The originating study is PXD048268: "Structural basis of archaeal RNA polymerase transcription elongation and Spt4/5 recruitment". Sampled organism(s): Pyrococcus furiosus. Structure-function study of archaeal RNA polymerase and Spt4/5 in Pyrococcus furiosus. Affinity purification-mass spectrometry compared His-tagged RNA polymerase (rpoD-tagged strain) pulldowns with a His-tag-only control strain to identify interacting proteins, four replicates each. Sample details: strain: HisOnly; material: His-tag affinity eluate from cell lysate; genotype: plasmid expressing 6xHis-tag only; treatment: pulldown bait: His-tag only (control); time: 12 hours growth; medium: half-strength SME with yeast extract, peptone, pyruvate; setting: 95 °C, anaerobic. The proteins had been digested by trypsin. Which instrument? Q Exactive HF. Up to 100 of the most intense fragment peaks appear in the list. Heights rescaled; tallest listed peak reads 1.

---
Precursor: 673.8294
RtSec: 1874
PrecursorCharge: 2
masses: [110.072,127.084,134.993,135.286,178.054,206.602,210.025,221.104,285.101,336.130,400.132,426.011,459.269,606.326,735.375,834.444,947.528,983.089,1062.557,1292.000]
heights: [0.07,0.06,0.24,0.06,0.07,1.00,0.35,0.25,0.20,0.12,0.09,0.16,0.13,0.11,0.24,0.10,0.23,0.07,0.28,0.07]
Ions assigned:
459.269  y4
606.326  y5 +F
735.375  y6 +E
834.444  y7 +V
947.528  y8 +L
1062.557  y9 +D
285.101  b2 +M[Oxidation]H
400.132  b3 +D
221.104  b2-CH4SO
336.130  b3-CH4SO
110.072  imm H
Sequence: M[Oxidation]HDLVEFAVNR, probability 99%
Mods: oxidation on M1
Elemental formula: C58H91N17O18S
Mass error: -0.5 ppm
Explained intensity: 47%
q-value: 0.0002
From protein: TldD-like protein (PFDSM3638_05395, A0A5C0XQC9)
Organism: Pyrococcus furiosus
Measured neutral mass: 1345.644 Da
Order not fixed by the main ion series: M1-H2, A8-R11